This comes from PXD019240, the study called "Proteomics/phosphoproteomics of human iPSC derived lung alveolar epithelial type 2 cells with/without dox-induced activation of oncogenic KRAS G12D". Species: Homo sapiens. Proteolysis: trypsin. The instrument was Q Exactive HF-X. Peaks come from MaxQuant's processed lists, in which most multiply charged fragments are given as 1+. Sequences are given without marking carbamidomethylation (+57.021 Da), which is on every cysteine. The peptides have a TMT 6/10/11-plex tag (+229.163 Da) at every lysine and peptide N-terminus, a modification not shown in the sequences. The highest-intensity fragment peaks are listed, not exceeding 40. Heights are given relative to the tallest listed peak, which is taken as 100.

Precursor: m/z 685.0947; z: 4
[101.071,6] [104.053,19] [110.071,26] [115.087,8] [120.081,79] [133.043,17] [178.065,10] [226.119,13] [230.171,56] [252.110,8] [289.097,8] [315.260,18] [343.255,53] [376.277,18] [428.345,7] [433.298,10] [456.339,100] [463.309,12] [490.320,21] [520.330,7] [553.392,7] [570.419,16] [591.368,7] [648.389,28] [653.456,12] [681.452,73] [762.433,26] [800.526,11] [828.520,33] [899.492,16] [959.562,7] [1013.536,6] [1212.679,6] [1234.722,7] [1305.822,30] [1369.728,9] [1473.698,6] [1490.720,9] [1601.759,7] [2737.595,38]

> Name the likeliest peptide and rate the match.
IIPQFMCQGGDFTNHNGTGGK
Confidence in the match: 99%
Also possible: n/a

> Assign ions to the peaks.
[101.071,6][imm. Q] [104.053,19][imm. M] [110.071,26][imm. H] [115.087,8][n/a] [120.081,79][imm. F] [133.043,17][imm. C(cam)] [178.065,10][n/a] [226.119,13][internal-PQ] [230.171,56][tag ion] [252.110,8][internal-NH] [289.097,8][internal-CQ] [315.260,18][a1] [343.255,53][b1] [376.277,18][y1] [428.345,7][a2] [433.298,10][y2] [456.339,100][b2] [463.309,12][n/a] [490.320,21][y3] [520.330,7][n/a] [553.392,7][b3] [570.419,16][n/a] [591.368,7][y4] [648.389,28][y5] [653.456,12][a4] [681.452,73][b4] [762.433,26][y6] [800.526,11][a5] [828.520,33][b5] [899.492,16][y7] [959.562,7][b6] [1013.536,6][y8] [1212.679,6][n/a] [1234.722,7][n/a] [1305.822,30][n/a] [1369.728,9][n/a] [1473.698,6][y13-17] [1490.720,9][y13] [1601.759,7][y14-17] [2737.595,38][n/a]